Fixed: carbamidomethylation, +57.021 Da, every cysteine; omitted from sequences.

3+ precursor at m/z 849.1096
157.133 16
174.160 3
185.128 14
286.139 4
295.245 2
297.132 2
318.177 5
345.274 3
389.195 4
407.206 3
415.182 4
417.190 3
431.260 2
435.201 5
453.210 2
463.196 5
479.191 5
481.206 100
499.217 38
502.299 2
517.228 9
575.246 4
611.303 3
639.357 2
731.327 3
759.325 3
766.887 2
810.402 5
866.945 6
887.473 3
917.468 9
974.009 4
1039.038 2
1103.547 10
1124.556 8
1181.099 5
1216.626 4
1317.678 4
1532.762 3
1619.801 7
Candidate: AILGDEITISSQTISEFTHAIGNK
Reliability: very high, 99%
Next best: n/a
Error: -0.1 ppm; Share of listed intensity explained: 38%; Cleavages seen: 15 of 23; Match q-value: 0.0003; Residues the ladder does not order: A1-I2, G4-E6, S11-Q12, S15-E16, F17-T18, G22-K24
Peak identities:
  318.18 y3
  431.26 y4
  502.30 y5
  639.36 y6
  887.47 y8
  1103.55 y10
  1216.63 y11
  1317.68 y12
  1532.76 y14
  766.89 y14^2
  1619.80 y15
  810.40 y15^2
  866.95 y16^2
  917.47 y17^2
  974.01 y18^2
  1124.56 y21^2
  1181.10 y22^2
  185.13 b2
  157.13 a2
  286.14 internal-LGD
  415.18 internal-LGDE

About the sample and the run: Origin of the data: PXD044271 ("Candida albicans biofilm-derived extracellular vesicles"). The sample is from Candida albicans. Proteomic identification of proteins carried by extracellular vesicles isolated from 48-h biofilms of Candida albicans, used to study the vesicles' roles in caspofungin tolerance, biofilm detachment and proteolytic activity. The deposited run covers vesicles from strain SC5314. Sample conditions: strain: SC5314; material: biofilm-derived extracellular vesicles; medium: RPMI 1640 with HEPES; time: 48 h biofilm growth. The protease used was trypsin. Analysis was carried out on Q Exactive HF.